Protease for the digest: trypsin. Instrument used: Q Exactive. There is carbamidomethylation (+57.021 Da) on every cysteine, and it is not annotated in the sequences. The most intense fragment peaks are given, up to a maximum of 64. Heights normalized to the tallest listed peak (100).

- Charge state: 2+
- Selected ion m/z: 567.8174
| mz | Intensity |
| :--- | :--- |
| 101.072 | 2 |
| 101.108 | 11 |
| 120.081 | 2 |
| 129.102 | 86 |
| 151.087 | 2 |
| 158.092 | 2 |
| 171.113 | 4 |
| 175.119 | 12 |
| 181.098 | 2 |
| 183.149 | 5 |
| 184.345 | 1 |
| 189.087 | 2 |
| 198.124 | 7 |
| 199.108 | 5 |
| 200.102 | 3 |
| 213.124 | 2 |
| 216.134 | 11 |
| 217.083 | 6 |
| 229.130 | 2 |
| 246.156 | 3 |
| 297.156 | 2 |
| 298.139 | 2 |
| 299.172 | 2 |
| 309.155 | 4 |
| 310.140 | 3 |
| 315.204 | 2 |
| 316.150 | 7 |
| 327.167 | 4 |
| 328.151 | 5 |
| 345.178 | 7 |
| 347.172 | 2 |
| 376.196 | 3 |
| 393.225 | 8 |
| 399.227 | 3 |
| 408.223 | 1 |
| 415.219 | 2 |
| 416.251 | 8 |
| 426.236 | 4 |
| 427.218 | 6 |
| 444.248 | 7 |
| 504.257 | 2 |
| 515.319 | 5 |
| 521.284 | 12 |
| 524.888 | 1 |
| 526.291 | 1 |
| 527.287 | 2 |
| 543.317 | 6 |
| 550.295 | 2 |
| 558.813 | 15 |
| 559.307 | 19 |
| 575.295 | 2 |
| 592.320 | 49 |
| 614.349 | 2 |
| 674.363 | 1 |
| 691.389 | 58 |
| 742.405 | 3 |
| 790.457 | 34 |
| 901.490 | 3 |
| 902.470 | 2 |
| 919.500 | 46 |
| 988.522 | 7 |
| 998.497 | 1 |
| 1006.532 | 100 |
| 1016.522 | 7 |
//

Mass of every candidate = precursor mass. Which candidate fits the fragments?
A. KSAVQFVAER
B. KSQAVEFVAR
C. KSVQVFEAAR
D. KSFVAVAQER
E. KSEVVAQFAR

E, sequence KSEVVAQFAR. Totals of matched b and y ions: 4 for A, 5 for B, 7 for C, 4 for D and 15 for E.

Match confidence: 0.99
Peak assignments: 175.119 = y1+, 246.156 = y2+, 393.225 = y3+, 521.284 = y4+, 592.320 = y5+, 691.389 = y6+, 790.457 = y7+, 919.500 = y8+, 1006.532 = y9+, 216.134 = b2+, 345.178 = b3+, 444.248 = b4+, 543.317 = b5+, 614.349 = b6+, 742.405 = b7+, 158.092 = y1-NH3+, 229.130 = y2-NH3+, 376.196 = y3-NH3+, 504.257 = y4-NH3+, 575.295 = y5-NH3+, 674.363 = y6-NH3+, 901.490 = y8-H2O+, 902.470 = y8-NH3+, 988.522 = y9-H2O+, 198.124 = b2-H2O+, 199.108 = b2-NH3+, 327.167 = b3-H2O+, 328.151 = b3-NH3+, 426.236 = b4-H2O+, 427.218 = b4-NH3+, 526.291 = b5-NH3+, 101.108 = a1+, 416.251 = a4+, 515.319 = a5+, 558.813 = parent-H2O++, 559.307 = parent-NH3++, 171.113 = internal VA, 189.087 = internal SE-CO, 200.102 = internal AQ, 217.083 = internal SE, 298.139 = internal SEV-H2O, 299.172 = internal VAQ, 316.150 = internal SEV, 347.172 = internal AQF, 399.227 = internal EVVA, 415.219 = internal SEVV, 101.072 = immonium Q, 120.081 = immonium F